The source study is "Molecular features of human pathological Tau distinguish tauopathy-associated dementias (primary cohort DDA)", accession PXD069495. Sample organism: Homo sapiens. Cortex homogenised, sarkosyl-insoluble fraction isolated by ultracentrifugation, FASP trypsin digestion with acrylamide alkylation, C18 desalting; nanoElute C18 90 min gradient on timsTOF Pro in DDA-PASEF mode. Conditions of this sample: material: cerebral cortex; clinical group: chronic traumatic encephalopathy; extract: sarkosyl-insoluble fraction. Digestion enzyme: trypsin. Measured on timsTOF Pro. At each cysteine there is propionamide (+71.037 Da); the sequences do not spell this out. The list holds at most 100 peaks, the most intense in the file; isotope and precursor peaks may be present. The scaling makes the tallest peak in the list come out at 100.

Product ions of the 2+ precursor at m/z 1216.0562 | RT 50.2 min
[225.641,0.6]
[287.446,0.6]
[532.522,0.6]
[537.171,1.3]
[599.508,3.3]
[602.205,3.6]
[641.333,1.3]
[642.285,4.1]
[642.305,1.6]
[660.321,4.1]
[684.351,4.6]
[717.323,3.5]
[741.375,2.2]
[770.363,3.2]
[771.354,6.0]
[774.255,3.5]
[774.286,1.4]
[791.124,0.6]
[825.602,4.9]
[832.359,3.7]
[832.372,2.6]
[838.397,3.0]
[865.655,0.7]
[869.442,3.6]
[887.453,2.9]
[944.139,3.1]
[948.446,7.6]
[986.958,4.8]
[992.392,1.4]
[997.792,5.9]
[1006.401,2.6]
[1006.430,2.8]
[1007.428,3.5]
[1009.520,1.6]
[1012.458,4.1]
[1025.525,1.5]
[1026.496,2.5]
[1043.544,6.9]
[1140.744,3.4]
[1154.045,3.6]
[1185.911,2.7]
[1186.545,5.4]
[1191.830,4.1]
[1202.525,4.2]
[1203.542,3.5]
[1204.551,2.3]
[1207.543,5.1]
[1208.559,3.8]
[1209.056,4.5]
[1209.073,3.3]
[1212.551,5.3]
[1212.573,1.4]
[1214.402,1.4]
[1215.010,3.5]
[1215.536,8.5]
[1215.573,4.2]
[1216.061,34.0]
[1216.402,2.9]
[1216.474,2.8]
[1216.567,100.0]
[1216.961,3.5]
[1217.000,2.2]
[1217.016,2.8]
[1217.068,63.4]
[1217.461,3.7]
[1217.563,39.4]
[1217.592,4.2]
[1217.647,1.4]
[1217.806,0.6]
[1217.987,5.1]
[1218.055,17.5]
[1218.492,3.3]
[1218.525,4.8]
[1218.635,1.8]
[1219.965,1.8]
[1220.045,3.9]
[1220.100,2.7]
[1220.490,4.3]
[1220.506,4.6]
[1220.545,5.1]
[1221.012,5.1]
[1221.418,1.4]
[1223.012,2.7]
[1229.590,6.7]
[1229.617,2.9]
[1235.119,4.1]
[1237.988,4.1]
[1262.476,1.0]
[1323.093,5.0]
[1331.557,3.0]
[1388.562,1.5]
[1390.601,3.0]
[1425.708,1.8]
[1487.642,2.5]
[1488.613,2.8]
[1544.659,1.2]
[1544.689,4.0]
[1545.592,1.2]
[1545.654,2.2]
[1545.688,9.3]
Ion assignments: 717.32 y7, 832.36 y8 +D, 1006.40 y10 +SS, 1202.53 y12 +PV, 1331.56 y13 +E, 1487.64 y15 +VG, 1544.69 y16 +G, 986.96 y20 2+, 887.45 b9, 1043.54 b11 +GV, 1229.59 b13 +GE, 1425.71 b15 +PV, 641.33 b7-H2O, 642.31 b7-NH3, 770.36 b8-H2O, 771.35 b8-NH3, 869.44 b9-H2O, 1025.53 b11-H2O, 1026.50 b11-NH3, 1212.57 b13-NH3, 1207.54 precursor-NH3 2+, 1216.06 precursor 2+
ID: AQTASSIEVGVGEPVSSDSGDEGPR (85%)
Mass error: -6.9 ppm | Explained intensity: 19% | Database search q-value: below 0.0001 | Protein match: Serine/threonine-protein kinase WNK2 (WNK2, Q9Y3S1) | Taxon: Homo sapiens | Observed mass: 2430.098 Da | Residues whose order the peaks leave open: A1-S5, S6-V9, P14-V15, S19-R25